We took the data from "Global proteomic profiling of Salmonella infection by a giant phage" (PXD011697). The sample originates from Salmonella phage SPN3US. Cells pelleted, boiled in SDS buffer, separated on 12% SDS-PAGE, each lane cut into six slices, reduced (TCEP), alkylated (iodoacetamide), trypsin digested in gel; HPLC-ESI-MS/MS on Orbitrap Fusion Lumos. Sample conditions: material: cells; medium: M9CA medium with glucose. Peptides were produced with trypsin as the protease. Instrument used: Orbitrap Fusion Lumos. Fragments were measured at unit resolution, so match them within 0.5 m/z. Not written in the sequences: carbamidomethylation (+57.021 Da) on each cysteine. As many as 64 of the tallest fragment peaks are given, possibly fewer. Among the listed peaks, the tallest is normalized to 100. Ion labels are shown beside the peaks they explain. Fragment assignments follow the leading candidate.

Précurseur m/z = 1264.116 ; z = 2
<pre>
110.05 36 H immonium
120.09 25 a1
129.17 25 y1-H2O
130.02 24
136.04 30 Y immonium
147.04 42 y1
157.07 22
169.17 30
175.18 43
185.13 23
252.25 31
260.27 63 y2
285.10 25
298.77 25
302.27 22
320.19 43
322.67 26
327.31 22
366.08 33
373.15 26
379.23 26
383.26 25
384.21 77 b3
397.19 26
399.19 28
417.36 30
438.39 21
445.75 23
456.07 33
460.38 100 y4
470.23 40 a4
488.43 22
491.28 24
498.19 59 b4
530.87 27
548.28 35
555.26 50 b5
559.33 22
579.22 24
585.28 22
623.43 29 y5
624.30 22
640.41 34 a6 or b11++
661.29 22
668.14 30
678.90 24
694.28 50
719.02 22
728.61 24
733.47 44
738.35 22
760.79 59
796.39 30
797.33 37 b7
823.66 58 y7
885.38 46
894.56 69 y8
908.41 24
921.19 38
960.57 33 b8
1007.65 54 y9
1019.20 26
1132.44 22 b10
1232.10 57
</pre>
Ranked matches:
1) M[Oxidation]VHNGIEYGDM[Oxidation]QLIAEAYSLLK	99%
Molecular formula: C111H175N27O36S2
Intensity explained: 40%
Bonds covered: 13 of 21
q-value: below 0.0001
Residues the ladder does not order: M1-H3, I6-E7, G9-D10, M11-L13, E16-A17, S19-L20